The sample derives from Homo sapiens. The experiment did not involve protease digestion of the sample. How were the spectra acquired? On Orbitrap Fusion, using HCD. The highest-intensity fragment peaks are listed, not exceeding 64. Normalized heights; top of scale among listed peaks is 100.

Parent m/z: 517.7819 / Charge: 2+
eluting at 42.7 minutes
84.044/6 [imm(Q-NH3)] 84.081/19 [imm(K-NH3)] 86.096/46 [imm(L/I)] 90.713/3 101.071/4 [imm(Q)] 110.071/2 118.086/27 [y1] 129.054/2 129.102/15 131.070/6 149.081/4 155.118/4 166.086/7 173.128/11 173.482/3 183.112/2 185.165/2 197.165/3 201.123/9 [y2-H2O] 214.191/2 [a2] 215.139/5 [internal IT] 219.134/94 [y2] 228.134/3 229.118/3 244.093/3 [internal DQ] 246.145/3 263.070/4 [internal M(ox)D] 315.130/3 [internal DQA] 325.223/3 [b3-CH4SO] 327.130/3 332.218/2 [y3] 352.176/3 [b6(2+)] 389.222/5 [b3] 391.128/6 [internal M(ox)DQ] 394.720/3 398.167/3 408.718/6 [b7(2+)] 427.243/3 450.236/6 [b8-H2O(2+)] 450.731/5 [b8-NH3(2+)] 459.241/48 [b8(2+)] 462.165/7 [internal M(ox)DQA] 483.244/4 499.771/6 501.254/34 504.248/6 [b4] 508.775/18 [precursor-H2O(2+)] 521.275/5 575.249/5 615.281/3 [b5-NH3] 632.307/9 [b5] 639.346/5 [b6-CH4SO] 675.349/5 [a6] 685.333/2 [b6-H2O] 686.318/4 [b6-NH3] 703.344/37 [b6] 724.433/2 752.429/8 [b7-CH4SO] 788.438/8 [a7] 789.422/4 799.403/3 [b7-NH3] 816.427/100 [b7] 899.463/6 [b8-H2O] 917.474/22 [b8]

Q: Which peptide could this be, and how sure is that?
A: {"KIM(ox)DQAITV": "very strong"}

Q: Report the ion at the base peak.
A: The identity of the m/z 816.427 peak is b7: the first 7 residues (KIMDQAI), charge 1+.